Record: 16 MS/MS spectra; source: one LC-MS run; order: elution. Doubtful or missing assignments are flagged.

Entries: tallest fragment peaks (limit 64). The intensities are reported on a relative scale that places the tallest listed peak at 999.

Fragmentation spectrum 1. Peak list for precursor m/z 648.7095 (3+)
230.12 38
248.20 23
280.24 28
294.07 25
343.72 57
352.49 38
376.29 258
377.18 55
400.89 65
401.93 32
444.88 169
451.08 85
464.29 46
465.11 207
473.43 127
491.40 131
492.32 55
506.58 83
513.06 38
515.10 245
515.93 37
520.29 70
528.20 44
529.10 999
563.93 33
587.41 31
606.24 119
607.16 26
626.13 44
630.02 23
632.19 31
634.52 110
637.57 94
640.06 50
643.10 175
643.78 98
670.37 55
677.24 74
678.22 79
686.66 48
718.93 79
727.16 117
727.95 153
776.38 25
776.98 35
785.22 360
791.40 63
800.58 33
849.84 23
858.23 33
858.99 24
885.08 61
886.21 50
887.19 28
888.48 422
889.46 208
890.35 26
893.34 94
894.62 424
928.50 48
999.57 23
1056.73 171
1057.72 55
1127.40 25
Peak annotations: y1 = 376.29 | y2 = 491.40 | y3 = 606.24 | y4 = 677.24 | y5 = 791.40 | y6 = 888.48 | y6++ = 444.88 | y9++ = 630.02 | b1 = 587.41 | b2 = 686.66 | b3 = 800.58 | b4 = 928.50 | b4++ = 465.11 | b5 = 1056.73 | b5++ = 529.10 | b7++ = 634.52 | b10++ = 785.22 | y2-H2O = 473.43 | p-H2O+++ = 643.10 | y1 iso1 = 377.18 | y2 iso1 = 492.32 | y3 iso1 = 607.16 | y6 iso1 = 889.46 | b5 iso1 = 1057.72
Leading candidate: (tmt)-K(tmt)VNQQPNAN(deam)DK(tmt)
Confidence: 95%

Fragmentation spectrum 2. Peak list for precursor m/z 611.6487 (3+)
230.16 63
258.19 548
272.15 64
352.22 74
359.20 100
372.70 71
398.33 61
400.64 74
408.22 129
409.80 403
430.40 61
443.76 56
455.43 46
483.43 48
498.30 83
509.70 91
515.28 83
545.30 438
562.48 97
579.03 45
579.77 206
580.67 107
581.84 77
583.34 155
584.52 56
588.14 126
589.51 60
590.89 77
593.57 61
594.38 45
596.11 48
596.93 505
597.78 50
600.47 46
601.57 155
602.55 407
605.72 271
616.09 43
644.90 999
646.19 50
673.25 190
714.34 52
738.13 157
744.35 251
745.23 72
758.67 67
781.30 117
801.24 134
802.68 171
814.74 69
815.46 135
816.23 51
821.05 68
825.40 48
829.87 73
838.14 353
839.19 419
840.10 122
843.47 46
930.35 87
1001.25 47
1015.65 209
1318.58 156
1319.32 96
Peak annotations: y2 = 272.15 | y3 = 359.20 | y4 = 515.28 | y4++ = 258.19 | y7++ = 409.80 | y9++ = 509.70 | y13++ = 644.90 | b5 = 673.25 | b6 = 744.35 | b7 = 815.46 | b7++ = 408.22 | b8++ = 443.76 | b9 = 1015.65 | b11++ = 602.55 | b12 = 1318.58 | b13++ = 738.13 | b14++ = 781.30 | b15++ = 829.87 | y4-NH3 = 498.30 | y6-NH3 = 714.34 | b15-H2O++ = 821.05 | b3 or y10++ = 545.30 | p-H2O+++ = 605.72 | b6 iso1 = 745.23
Leading candidate: (tmt)-SLDGAAAAESTDRSPR
Confidence: 99%

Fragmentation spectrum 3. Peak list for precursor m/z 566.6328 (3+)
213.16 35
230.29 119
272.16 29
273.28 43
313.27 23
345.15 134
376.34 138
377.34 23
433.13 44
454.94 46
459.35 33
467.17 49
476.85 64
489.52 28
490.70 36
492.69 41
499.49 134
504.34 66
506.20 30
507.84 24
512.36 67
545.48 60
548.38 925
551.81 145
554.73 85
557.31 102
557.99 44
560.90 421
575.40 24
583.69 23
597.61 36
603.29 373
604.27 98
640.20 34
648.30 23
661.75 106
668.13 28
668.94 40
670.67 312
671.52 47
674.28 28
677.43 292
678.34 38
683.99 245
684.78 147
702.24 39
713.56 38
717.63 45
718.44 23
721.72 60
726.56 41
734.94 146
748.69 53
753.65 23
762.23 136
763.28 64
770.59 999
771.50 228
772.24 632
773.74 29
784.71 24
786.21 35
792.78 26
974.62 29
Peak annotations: y1 = 376.34 | y2 = 504.34 | y3 = 603.29 | y10++ = 677.43 | b1 = 345.15 | b2 = 459.35 | b2++ = 230.29 | b4 = 674.28 | b8++ = 548.38 | b10++ = 661.75 | p-H2O+++ = 560.90 | y1 iso1 = 377.34 | y3 iso1 = 604.27
Leading candidate: (tmt)-DNTNVNADVQK(tmt) + a sodium ion in place of a proton (+21.982 Da) (site open)
Confidence: 90%

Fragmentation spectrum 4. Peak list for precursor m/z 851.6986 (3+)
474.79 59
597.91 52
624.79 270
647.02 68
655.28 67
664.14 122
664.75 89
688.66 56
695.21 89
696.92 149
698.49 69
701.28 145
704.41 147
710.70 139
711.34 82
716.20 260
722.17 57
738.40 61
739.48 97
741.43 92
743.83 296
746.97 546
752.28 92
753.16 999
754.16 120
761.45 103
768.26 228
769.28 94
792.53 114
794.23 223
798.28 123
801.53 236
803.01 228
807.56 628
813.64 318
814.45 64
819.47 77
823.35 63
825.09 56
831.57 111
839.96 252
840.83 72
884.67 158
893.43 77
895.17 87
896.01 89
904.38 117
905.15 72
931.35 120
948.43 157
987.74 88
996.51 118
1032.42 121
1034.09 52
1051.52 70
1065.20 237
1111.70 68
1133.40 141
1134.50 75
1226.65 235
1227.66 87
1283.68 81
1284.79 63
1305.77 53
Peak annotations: none
Leading candidate: no reliable match

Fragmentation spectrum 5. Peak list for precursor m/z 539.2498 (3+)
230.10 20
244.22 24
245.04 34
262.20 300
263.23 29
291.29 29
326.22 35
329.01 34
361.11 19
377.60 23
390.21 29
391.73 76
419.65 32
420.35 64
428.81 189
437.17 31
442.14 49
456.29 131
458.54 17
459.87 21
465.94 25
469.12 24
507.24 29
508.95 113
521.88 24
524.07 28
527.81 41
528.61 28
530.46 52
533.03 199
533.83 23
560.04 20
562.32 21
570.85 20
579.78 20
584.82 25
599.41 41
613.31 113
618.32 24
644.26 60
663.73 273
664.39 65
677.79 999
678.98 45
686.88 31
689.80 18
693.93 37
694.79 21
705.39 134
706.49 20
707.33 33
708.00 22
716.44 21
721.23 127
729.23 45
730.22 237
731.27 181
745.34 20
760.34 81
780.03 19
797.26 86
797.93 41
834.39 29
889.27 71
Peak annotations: y2 = 262.20 | y5 = 705.39 | y6++ = 428.81 | y10++ = 644.26 | b5 = 760.34 | b6++ = 456.29 | b9++ = 677.79 | b10++ = 721.23 | y2-H2O = 244.22 | b8++ or b4-H2O = 613.31 | y5 iso1 = 706.49
Leading candidate: (tmt)-VAC(cam)AEEWQESR, carrying a sodium ion in place of a proton (+21.982 Da) at an undetermined site
Confidence: 90%

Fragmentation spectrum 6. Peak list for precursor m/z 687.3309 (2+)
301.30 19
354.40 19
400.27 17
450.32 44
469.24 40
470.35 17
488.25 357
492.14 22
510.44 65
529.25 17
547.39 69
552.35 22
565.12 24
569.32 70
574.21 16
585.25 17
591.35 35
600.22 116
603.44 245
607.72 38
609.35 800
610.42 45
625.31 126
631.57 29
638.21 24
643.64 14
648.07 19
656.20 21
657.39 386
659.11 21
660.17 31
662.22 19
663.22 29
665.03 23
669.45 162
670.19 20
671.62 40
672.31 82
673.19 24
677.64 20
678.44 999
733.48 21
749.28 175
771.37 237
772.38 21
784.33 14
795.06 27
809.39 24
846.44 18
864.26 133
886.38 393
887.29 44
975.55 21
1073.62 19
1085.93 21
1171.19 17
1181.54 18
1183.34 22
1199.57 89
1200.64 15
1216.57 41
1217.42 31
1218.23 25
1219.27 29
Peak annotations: y4 = 488.25 | y5 = 603.44 | b3 = 547.39 | b5 = 771.37 | b6 = 886.38 | b9 = 1199.57 | y7-H2O = 809.39 | b2-H2O = 400.27 | b9-H2O = 1181.54 | p-H2O++ = 678.44 | b5 iso1 = 772.38 | b6 iso1 = 887.29 | b9 iso1 = 1200.64
Leading candidate: (tmt)-MGESDDSILR, carrying a sodium ion in place of a proton (+21.982 Da) at an undetermined site
Confidence: 40%

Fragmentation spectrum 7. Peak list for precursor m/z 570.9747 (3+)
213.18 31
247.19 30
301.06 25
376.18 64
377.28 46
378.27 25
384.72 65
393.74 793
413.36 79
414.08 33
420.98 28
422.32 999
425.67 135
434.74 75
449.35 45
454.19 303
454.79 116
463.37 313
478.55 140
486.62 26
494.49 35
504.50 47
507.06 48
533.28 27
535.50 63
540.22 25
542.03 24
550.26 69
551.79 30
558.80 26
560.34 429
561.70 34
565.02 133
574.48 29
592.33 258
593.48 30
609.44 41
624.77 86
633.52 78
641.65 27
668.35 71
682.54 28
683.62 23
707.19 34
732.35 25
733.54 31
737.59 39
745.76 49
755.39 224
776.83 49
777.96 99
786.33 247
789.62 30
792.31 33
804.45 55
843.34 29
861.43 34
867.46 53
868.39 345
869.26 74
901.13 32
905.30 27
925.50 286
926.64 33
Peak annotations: y1 = 376.18 | y5 = 786.33 | y5++ = 393.74 | y6 = 843.34 | y6++ = 422.32 | y7++ = 478.55 | b1 = 301.06 | b5 = 755.39 | b6 = 868.39 | b7 = 925.50 | b10++ = 624.77 | b6-H2O++ = 425.67 | b7-H2O++ = 454.19 | y2 or b7++ = 463.37 | y8++ or b9++ = 560.34 | y3 or b4 = 592.33 | p-H2O+++ = 565.02 | b6 iso1 = 869.26 | b7 iso1 = 926.64
Leading candidate: (tmt)-AFSGYLGPD(-h2o)ESK(tmt)
Confidence: 65%
Lower-ranked matches: (tmt)-AFSGYLGPDE(-h2o)SK(tmt) (confidence 15%)
Too few site-determining ions to place the modification firmly.

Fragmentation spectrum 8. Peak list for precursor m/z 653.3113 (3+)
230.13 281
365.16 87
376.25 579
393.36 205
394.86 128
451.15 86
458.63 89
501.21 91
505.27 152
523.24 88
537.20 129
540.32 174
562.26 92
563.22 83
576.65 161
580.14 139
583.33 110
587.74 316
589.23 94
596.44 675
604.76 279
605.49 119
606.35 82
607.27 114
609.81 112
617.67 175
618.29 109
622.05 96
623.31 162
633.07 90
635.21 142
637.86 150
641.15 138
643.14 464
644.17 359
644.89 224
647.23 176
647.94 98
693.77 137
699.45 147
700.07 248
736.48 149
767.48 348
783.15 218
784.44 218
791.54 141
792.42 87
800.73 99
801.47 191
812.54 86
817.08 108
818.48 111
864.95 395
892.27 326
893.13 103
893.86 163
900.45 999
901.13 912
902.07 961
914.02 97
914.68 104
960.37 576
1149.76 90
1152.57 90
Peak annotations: none
Leading candidate: no peptide assigned

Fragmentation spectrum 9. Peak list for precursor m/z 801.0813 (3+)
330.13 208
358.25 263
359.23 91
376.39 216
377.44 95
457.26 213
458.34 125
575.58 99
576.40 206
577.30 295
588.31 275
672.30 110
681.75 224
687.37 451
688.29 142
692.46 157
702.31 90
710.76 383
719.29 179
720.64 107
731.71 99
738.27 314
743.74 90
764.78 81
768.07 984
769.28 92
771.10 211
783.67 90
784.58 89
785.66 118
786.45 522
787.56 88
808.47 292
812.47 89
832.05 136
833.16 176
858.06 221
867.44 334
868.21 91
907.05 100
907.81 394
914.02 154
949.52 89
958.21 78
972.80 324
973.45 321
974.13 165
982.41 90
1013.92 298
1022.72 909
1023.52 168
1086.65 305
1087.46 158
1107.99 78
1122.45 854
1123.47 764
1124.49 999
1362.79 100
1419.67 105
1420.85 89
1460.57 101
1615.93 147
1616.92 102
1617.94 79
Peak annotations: y1 = 376.39 | y4 = 738.27 | y5 = 867.44 | y9++ = 681.75 | y10 = 1419.67 | y10++ = 710.76 | y12++ = 808.47 | y13++ = 858.06 | y14++ = 907.81 | y15++ = 972.80 | y16++ = 1022.72 | b2 = 457.26 | b3 = 588.31 | b4 = 687.37 | b5 = 786.45 | b12++ = 768.07 | b14++ = 914.02 | b15++ = 949.52 | a1 = 330.13 | b1 or y1-H2O = 358.25 | b4 iso1 = 688.29 | b5 iso1 = 787.56 | y10 iso1 = 1420.85
Leading candidate: (tmt)-QVMVVPVGPTC(cam)DEYAQK(tmt) plus a sodium ion in place of a proton (+21.982 Da), site not determined
Confidence: 90%

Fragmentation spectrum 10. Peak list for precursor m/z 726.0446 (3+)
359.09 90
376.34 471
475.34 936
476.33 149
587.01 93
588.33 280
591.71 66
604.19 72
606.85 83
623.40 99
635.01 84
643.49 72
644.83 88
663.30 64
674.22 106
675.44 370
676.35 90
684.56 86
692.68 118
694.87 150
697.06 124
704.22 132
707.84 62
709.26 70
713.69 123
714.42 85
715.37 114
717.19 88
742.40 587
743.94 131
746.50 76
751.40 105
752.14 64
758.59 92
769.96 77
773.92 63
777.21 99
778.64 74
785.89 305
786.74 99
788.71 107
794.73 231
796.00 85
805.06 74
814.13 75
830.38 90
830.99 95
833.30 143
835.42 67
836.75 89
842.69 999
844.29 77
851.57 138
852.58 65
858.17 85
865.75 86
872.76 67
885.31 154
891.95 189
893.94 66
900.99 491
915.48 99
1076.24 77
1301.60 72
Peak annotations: y1 = 376.34 | y2 = 475.34 | y3 = 588.33 | y4 = 675.44 | y5 = 788.71 | b3 = 359.09 | b6 = 715.37 | b7 = 844.29 | b11 = 1301.60 | b12++ = 694.87 | b13++ = 751.40 | b16++ = 900.99 | b13-H2O++ = 742.40 | b14-H2O++ = 785.89 | b15-H2O++ = 842.69 | b16-H2O++ = 891.95 | y2 iso1 = 476.33 | y4 iso1 = 676.35
Leading candidate: DNEVEQEDLTQSLSLVK(tmt)
Confidence: 99%

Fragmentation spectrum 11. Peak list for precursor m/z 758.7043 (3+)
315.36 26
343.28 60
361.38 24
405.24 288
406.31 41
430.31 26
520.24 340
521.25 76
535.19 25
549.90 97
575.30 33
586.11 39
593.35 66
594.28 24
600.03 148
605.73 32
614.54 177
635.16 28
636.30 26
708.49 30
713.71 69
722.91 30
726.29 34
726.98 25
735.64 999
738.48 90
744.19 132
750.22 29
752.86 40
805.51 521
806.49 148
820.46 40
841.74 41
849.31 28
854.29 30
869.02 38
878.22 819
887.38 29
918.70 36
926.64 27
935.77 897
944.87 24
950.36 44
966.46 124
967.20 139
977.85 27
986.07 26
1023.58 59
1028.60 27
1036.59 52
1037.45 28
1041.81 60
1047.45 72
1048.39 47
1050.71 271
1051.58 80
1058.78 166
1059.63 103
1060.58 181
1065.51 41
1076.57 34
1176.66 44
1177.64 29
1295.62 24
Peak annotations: y3 = 405.24 | y4 = 520.24 | y7 = 849.31 | y9 = 1076.57 | y10++ = 614.54 | y12++ = 735.64 | y16++ = 966.46 | b1 = 343.28 | b2 = 430.31 | b3 = 593.35 | b5 = 805.51 | b8++ = 600.03 | b12++ = 820.46 | b13++ = 878.22 | b14++ = 935.77 | b15++ = 986.07 | b16++ = 1050.71 | a1 = 315.36 | y3 iso1 = 406.31 | y4 iso1 = 521.25 | b3 iso1 = 594.28 | b5 iso1 = 806.49
Leading candidate: (tmt)-ISYPDLEEVQTLDDTER, carrying a sodium ion in place of a proton (+21.982 Da) at an undetermined site
Confidence: 90%

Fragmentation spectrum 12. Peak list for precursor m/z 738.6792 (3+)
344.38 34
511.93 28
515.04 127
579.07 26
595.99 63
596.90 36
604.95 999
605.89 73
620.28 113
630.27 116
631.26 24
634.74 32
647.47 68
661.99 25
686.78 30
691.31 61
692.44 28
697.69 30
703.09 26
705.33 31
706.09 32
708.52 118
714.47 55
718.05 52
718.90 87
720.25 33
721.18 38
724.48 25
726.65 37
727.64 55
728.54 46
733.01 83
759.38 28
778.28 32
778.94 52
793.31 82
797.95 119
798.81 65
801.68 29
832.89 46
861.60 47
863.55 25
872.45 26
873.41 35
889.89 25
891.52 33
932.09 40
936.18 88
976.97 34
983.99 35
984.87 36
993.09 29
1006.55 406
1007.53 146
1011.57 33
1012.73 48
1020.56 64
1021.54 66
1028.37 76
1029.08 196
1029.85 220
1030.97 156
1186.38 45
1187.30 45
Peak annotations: y5 = 630.27 | y8++ = 511.93 | y9++ = 604.95 | y11++ = 718.90 | y13++ = 797.95 | y15++ = 936.18 | b3 = 620.28 | b4 = 691.31 | b5 = 778.28 | b6 = 891.52 | b7 = 1006.55 | b11++ = 793.31 | b14++ = 976.97 | b15++ = 1020.56 | b6-H2O = 873.41 | b10-H2O++ = 708.52 | p-H2O+++ = 733.01 | y5 iso1 = 631.26 | b4 iso1 = 692.44 | b7 iso1 = 1007.53
Leading candidate: (tmt)-NFEASLDWLQEHAC(cam)SR and a sodium ion in place of a proton (+21.982 Da), position not fixed by the fragments
Confidence: 90%

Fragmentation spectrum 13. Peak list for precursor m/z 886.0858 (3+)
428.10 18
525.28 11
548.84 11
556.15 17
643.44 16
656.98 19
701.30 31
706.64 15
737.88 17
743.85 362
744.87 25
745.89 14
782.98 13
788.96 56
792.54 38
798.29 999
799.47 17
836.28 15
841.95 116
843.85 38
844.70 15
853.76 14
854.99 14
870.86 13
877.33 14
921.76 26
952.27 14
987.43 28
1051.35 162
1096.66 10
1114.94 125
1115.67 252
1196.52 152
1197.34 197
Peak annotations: b14++ = 921.76 | b15++ = 987.43 | b16++ = 1051.35 | b18++ = 1196.52 | y6-NH3 = 798.29 | b13-H2O++ = 843.85 | b17++ or y18++ = 1114.94 | y6-NH3 iso1 = 799.47
Leading candidate: (tmt)-QALTPEQVSFC(cam)TIHMQQYMD
Confidence: 90%

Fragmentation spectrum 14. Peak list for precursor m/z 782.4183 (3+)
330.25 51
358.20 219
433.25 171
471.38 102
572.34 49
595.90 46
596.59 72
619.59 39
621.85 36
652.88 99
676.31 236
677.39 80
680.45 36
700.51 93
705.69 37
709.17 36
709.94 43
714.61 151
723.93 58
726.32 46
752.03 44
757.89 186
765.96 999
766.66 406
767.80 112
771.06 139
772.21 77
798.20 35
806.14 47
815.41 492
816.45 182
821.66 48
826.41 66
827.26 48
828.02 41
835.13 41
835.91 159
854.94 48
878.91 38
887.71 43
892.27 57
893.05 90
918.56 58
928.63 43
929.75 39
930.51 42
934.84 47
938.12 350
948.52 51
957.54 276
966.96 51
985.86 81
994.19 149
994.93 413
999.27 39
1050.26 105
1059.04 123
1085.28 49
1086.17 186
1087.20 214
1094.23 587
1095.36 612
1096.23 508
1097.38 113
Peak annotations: y2 = 433.25 | y4 = 676.31 | y8++ = 595.90 | y9++ = 652.88 | y11++ = 765.96 | y14++ = 938.12 | y15++ = 994.93 | b1 = 358.20 | b2 = 471.38 | b3 = 572.34 | b5 = 815.41 | b6 = 928.63 | b9++ = 621.85 | b12++ = 835.91 | b12-H2O++ = 826.41 | a1 = 330.25 | b4 or y10-H2O++ = 700.51 | y4 iso1 = 677.39 | b5 iso1 = 816.45
Leading candidate: (tmt)-QLTQDLLNSYIENEGK(tmt) plus a sodium ion in place of a proton (+21.982 Da), site not determined
Confidence: 90%

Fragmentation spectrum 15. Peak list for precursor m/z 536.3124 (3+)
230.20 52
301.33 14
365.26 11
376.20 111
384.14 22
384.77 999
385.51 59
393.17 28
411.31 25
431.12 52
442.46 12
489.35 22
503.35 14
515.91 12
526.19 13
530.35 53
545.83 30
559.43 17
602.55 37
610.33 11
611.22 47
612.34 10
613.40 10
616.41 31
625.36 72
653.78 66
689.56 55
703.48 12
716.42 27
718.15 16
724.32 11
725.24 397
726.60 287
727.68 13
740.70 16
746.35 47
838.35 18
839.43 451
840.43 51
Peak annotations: y1 = 376.20 | y2 = 489.35 | y3 = 602.55 | y4 = 689.56 | y5 = 746.35 | y9++ = 653.78 | b3 = 611.22 | b5++ = 431.12 | b9++ = 616.41 | p-H2O+++ = 530.35 | b3 iso1 = 612.34
Leading candidate: (tmt)-AYFLDGSLLK(tmt) plus a sodium ion in place of a proton (+21.982 Da), site not determined
Confidence: 40%

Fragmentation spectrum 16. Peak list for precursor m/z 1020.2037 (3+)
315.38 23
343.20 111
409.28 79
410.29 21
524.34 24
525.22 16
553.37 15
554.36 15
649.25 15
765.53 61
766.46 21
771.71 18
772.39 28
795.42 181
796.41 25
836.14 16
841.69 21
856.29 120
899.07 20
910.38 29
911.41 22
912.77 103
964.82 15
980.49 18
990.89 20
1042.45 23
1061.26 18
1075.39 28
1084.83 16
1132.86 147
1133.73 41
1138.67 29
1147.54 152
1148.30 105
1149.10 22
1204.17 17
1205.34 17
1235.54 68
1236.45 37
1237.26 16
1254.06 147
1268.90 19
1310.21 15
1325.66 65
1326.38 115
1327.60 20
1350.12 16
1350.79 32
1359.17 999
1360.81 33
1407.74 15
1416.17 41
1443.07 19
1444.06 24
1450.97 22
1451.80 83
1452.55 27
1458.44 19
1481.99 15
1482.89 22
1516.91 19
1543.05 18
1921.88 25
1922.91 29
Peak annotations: none
Leading candidate: unassigned

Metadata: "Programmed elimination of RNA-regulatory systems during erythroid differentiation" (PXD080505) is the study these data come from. The study covers Homo sapiens and Mus musculus. The study asks how the CTLH (GID) ubiquitin ligase complex, directed by YPEL5, eliminates RNA-regulatory proteins during late erythropoiesis. These runs are the 12 basic reversed-phase fractions of one TMT-multiplexed proteomics experiment on sorted blood reticulocytes, apparently comparing mice deficient in UBE2H or MAEA (CTLH pathway components) with controls. The sample: material: sorted blood reticulocytes; method: TMT multiplexed, SPS-MS3 with FAIMS; fraction: BPRP fraction 07. Digestion protease: trypsin. Note that fragmentation was by CID. The fragment scans are low resolution (about ±0.5 m/z).